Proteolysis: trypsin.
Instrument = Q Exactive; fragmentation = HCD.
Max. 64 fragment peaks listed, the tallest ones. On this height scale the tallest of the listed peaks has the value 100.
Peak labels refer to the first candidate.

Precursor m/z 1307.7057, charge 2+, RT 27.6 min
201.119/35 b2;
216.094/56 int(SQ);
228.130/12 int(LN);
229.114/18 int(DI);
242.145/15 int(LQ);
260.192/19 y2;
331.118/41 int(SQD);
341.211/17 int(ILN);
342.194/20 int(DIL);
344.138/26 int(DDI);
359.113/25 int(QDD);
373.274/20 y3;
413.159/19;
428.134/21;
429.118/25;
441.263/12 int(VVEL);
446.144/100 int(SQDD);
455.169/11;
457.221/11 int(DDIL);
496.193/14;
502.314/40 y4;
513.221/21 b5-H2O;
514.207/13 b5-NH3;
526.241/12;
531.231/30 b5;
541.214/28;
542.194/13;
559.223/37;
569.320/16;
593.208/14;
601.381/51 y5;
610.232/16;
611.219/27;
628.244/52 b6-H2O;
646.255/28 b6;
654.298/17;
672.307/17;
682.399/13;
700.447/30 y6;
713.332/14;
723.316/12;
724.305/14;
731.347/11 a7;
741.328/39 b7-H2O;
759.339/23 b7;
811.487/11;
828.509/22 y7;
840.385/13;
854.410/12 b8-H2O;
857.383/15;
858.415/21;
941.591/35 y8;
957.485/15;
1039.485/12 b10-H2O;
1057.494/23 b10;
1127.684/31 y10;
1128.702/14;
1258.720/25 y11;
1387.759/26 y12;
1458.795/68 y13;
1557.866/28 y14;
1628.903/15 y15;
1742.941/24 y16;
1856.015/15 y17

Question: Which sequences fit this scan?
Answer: SISQDDILNAVAEMSVLQVVELIK (confidence 99%)

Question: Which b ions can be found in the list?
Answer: b2, b5, b6, b7 and b10.

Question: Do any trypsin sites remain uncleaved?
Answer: None were missed.

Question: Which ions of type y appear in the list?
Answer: y2, y3, y4, y5, y6, y7, y8, y10, y11, y12, y13, y14, y15, y16 and y17.

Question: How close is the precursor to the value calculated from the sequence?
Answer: Calculated m/z: 1307.7040; error: +1.3 ppm.